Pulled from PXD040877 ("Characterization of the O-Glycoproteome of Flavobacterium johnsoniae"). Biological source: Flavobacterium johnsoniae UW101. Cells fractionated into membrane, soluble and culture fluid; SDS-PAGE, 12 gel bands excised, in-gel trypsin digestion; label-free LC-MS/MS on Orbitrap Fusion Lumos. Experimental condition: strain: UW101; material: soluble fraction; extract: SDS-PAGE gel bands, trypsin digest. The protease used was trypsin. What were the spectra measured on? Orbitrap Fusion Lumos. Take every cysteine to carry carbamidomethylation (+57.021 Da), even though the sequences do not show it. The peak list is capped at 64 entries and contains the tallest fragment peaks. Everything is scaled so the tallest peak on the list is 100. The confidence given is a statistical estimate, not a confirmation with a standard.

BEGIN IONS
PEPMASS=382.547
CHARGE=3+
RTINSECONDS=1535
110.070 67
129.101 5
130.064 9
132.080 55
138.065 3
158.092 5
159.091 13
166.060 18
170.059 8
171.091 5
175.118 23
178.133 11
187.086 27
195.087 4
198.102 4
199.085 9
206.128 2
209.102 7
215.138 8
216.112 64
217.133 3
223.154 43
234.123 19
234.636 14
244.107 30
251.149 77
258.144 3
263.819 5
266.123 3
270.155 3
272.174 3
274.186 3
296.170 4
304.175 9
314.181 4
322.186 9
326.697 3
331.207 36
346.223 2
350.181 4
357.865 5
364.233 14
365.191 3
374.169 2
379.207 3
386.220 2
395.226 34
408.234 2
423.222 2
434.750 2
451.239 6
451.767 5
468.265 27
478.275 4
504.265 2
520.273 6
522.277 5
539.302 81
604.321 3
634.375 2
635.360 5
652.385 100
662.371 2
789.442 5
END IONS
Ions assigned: 110.070 = imm. H; 158.092 = y1-NH3; 159.091 = imm. W; 175.118 = y1; 195.087 = int. HG; 209.102 = int. AH; 216.112 = a2; 223.154 = int. LH-CO; 234.636 = y4 2+; 244.107 = b2; 251.149 = int. LH; 263.819 = y7 3+; 266.123 = int. AHG; 270.155 = y5 2+; 274.186 = y2; 314.181 = y3-NH3; 322.186 = int. HLA; 326.697 = y6 2+; 331.207 = y3; 364.233 = int. LHL; 365.191 = int. AHGV; 379.207 = int. LAHG; 395.226 = y7 2+; 451.239 = y4-NH3; 451.767 = y8 2+; 468.265 = y4; 522.277 = y5-NH3; 539.302 = y5; 635.360 = y6-NH3; 652.385 = y6; 789.442 = y7
Top hit: GWLHLAHGVR
Match confidence: 0.99
Molecular formula: C53H80N18O11
Theoretical neutral mass: 1144.6254 Da
Backbone bonds with an ion: 8 of 9
Precursor neutral mass: 1144.619 Da